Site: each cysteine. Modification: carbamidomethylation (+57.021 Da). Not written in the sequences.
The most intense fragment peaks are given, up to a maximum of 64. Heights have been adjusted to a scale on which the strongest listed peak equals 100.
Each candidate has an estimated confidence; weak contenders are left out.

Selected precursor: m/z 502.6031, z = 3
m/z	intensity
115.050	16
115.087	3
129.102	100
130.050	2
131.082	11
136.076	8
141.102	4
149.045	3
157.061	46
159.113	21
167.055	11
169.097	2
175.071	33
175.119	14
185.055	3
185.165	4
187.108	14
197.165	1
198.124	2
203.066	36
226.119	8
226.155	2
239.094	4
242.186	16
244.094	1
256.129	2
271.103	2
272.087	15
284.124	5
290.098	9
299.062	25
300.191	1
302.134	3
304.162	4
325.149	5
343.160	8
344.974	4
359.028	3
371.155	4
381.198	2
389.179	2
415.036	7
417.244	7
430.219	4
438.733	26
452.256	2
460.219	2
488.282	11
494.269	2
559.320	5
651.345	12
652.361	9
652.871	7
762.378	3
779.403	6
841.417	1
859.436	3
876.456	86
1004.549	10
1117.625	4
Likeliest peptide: SDSVIKPQYAIER
Certainty: confident, 99%
Alternatives: -
Modifications: none
Calculated mass: 1504.7886 Da
Precursor error: -0.7 ppm
Share of listed intensity explained: 58%
Backbone bonds with an ion: 11 of 12
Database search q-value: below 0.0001
From protein: Acetolactate synthase (CCNA_02185, A0A0H3CA17)
Species: Caulobacter vibrioides
Observed mass: 1504.787 Da
Identified fragments:
115.050	16	?
115.087	3	?
129.102	100	?
130.050	2	?
131.082	11	?
136.076	8	immonium Y
141.102	4	?
149.045	3	?
157.061	46	?
159.113	21	internal SV-CO
167.055	11	?
169.097	2	internal SV-H2O
175.071	33	a2
175.119	14	y1
185.055	3	b2-H2O
185.165	4	?
187.108	14	internal SV
197.165	1	?
198.124	2	internal PQ-CO
203.066	36	b2
226.119	8	internal PQ
226.155	2	internal KP
239.094	4	?
242.186	16	internal IK
244.094	1	?
256.129	2	?
271.103	2	?
272.087	15	b3-H2O
284.124	5	internal DSV-H2O
290.098	9	b3
299.062	25	?
300.191	1	internal SVI
302.134	3	internal DSV
304.162	4	y2
325.149	5	?
343.160	8	?
344.974	4	?
359.028	3	?
371.155	4	b4-H2O
381.198	2	y6-H2O++
389.179	2	internal PQY
415.036	7	?
417.244	7	y3
430.219	4	y7-NH3++
438.733	26	y7++
452.256	2	?
460.219	2	internal PQYA
488.282	11	y4
494.269	2	y8-NH3++
559.320	5	y9++
651.345	12	y5
652.361	9	?
652.871	7	?
762.378	3	y6-NH3
779.403	6	y6
841.417	1	?
859.436	3	y7-NH3
876.456	86	y7
1004.549	10	y8
1117.625	4	y9

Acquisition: The sample material stems from Caulobacter vibrioides. The sample: strain: NA1000 derivative; material: cells; extract: anti-FLAG co-immunoprecipitation after formaldehyde crosslinking. Digested with trypsin. Mass spectrometer Q Exactive Plus, fragmentation HCD.